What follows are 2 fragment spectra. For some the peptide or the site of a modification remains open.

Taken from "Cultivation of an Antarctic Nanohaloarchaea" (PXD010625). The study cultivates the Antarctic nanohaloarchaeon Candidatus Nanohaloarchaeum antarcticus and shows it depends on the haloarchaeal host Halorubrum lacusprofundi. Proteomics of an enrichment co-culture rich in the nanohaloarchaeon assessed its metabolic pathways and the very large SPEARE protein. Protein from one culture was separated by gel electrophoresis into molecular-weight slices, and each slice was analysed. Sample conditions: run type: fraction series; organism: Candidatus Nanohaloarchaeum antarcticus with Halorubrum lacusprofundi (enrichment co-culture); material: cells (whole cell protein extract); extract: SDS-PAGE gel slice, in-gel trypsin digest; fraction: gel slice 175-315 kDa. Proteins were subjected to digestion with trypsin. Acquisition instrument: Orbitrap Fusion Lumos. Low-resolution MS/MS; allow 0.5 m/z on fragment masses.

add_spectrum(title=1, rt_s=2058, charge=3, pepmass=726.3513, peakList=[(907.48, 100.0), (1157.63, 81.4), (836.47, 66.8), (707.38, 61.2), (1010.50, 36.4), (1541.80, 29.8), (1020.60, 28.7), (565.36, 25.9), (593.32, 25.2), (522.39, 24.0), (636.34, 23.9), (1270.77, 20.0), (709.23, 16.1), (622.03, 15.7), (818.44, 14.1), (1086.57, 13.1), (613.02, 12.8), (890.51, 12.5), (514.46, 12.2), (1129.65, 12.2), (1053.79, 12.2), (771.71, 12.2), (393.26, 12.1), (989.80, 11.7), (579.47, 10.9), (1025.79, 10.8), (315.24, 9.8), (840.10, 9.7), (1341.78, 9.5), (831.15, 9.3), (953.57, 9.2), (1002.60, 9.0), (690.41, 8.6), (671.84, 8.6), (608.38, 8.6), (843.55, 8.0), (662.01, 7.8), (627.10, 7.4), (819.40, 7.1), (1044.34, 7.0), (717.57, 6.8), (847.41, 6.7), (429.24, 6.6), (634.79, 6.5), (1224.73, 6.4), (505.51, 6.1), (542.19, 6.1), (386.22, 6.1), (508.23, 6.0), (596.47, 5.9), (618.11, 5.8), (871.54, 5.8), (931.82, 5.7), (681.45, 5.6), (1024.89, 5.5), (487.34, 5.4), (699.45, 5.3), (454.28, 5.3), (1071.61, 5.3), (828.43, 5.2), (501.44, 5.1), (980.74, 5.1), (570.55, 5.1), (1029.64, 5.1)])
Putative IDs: unidentified

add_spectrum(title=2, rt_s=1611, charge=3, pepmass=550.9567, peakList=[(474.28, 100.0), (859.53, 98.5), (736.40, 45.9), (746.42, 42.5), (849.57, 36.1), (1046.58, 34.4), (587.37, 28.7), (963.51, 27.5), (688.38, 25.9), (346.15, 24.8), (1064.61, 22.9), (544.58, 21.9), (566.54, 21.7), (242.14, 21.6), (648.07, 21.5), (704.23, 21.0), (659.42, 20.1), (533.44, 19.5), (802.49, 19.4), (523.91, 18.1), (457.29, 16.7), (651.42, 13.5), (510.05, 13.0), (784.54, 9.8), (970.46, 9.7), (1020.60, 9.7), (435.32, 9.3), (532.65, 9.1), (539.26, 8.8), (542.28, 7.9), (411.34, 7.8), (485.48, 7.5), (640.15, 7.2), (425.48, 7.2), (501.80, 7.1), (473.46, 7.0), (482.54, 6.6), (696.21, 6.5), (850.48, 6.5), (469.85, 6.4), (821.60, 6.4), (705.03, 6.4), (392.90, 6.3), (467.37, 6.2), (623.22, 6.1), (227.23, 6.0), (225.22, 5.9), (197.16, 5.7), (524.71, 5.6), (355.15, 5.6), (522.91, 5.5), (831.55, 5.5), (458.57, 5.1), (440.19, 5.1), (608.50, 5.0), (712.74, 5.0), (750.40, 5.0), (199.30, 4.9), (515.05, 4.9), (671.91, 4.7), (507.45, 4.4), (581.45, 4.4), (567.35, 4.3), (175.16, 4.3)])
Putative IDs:
1) LLAHN[+0.9840]GEINTIQGNR	fairly high, 95%
Elemental formula: C69H115N23O24
Calculated mass: 1649.8485 Da
Bonds covered: 10 of 14
Fragment ions:
y1 175.16
a2 199.30
b2 227.23
y3 346.15
b8^2+ 425.48
b4 435.32
y4-NH3 457.29
y4 474.28
y9^2+ 522.91
b10-H2O^2+ 523.91
b10^2+ 532.65
y5 587.37
y6 688.38
b7 736.40
y7 802.49
b8-H2O 831.55
b8 849.57
b8 iso1 850.48
b9 963.51
b10-H2O 1046.58
b10 1064.61